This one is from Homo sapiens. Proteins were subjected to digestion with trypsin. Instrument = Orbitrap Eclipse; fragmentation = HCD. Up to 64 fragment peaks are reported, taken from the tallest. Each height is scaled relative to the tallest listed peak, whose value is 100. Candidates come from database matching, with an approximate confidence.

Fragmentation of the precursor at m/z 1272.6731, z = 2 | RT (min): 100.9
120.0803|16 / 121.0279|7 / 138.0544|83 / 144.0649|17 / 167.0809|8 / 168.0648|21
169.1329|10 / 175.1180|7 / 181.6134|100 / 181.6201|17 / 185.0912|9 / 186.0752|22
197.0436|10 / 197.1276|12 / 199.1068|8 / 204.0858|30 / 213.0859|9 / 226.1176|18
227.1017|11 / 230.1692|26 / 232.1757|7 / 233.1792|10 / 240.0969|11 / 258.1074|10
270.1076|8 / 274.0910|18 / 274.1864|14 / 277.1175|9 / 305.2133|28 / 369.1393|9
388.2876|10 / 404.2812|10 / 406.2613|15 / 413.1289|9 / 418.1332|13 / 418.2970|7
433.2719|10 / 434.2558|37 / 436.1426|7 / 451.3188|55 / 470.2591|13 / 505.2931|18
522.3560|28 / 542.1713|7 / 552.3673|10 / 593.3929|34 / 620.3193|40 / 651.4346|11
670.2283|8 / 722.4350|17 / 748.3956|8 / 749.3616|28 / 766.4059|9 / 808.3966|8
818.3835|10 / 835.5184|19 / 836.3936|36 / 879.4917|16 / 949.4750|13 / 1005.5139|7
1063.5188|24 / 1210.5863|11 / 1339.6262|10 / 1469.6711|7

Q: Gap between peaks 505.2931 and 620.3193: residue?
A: The spacing of 115.0262 matches aspartate (D), whose residue mass is 115.0269.

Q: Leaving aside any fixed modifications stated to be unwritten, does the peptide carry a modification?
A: Yes (a TMTpro tag on the N-terminus and a TMTpro tag on K17).

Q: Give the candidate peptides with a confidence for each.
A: {"[TMTpro]-EADESLNFEEQILEAAK[TMTpro]": "99%"}

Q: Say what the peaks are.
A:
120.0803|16 immonium F / 121.0279|7 unknown / 138.0544|83 unknown / 144.0649|17 unknown / 167.0809|8 unknown / 168.0648|21 unknown
169.1329|10 unknown / 175.1180|7 unknown / 181.6134|100 unknown / 181.6201|17 unknown / 185.0912|9 unknown / 186.0752|22 unknown
197.0436|10 unknown / 197.1276|12 unknown / 199.1068|8 unknown / 204.0858|30 unknown / 213.0859|9 unknown / 226.1176|18 unknown
227.1017|11 unknown / 230.1692|26 unknown / 232.1757|7 unknown / 233.1792|10 unknown / 240.0969|11 unknown / 258.1074|10 unknown
270.1076|8 unknown / 274.0910|18 unknown / 274.1864|14 unknown / 277.1175|9 unknown / 305.2133|28 cleaved tag / 369.1393|9 unknown
388.2876|10 unknown / 404.2812|10 unknown / 406.2613|15 a1 / 413.1289|9 unknown / 418.1332|13 unknown / 418.2970|7 unknown
433.2719|10 unknown / 434.2558|37 b1 / 436.1426|7 unknown / 451.3188|55 y1 / 470.2591|13 unknown / 505.2931|18 b2
522.3560|28 y2 / 542.1713|7 unknown / 552.3673|10 unknown / 593.3929|34 y3 / 620.3193|40 b3 / 651.4346|11 unknown
670.2283|8 unknown / 722.4350|17 y4 / 748.3956|8 unknown / 749.3616|28 b4 / 766.4059|9 unknown / 808.3966|8 a5
818.3835|10 b5-H2O / 835.5184|19 y5 / 836.3936|36 b5 / 879.4917|16 unknown / 949.4750|13 b6 / 1005.5139|7 unknown
1063.5188|24 b7 / 1210.5863|11 b8 / 1339.6262|10 b9 / 1469.6711|7 unknown

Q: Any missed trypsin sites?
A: No, none.